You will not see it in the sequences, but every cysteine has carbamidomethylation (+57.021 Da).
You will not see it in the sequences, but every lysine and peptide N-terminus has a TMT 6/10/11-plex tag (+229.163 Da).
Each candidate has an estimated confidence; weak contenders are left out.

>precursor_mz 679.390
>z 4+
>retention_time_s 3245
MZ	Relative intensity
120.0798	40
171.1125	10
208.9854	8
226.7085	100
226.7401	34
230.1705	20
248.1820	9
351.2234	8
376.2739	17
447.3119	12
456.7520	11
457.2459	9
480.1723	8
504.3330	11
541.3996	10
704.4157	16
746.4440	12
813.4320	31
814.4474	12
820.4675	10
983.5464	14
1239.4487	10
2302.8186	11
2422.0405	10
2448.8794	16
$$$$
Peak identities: 376.2739 [y1]; 447.3119 [y2]; 504.3330 [y3]; 704.4157 [y5]; 813.4320 [b6]; 983.5464 [b8]; 120.0798 [imm F]; 230.1705 [whole tag]; 814.4474 [b6 isotope]
Sequence: VEPGSNVAIFGLGTVGLAVAEGAK (prob. 90%)
Formula: C117[13C]8H206N28[15N]2O36
Monoisotopic mass: 2713.5420 Da
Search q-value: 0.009
Order taken from the database: V1-N6, V7-A8, I9-V19, A20-E21

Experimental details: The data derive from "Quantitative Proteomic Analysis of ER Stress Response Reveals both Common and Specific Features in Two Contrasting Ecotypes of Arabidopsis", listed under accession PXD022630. Sample organism: Arabidopsis thaliana. Digestion was done with trypsin. Spectra were acquired by HCD fragmentation; the instrument was Q Exactive.